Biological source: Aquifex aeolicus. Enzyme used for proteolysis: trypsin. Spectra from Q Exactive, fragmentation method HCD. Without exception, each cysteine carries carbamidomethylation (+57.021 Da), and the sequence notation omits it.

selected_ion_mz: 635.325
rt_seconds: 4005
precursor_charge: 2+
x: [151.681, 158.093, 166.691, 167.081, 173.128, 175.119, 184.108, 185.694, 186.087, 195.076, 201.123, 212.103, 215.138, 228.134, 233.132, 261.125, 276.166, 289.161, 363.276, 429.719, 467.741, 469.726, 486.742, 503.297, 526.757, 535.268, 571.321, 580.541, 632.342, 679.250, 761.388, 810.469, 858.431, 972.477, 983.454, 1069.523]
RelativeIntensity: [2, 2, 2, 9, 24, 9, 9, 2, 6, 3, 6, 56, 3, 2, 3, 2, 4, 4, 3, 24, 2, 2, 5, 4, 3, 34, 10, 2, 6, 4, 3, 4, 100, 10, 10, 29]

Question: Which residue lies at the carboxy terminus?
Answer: Arginine, R.

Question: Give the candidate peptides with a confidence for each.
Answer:
- SIPNPEEQVTR: almost certain

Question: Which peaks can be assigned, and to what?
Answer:
858.431 → y7+
212.103 → internal PN
535.268 → y9++
1069.523 → y9+
173.128 → a2+
429.719 → y7++
972.477 → y8+
184.108 → internal PN-CO
175.119 → y1+
632.342 → y5+
201.123 → b2+
486.742 → y8++
276.166 → y2+
503.297 → y4+
761.388 → y6+
526.757 → y9-NH3++
158.093 → y1-NH3+
228.134 → internal QV

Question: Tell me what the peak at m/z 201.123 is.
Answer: The signal at m/z 201.123 corresponds to b2+, namely the first 2 residues (SI), charge 1+.

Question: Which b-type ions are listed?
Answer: b2.

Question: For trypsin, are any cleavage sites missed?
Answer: Missed sites: 0.

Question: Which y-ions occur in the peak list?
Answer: y1, y2, y4, y5, y6, y7, y8 and y9.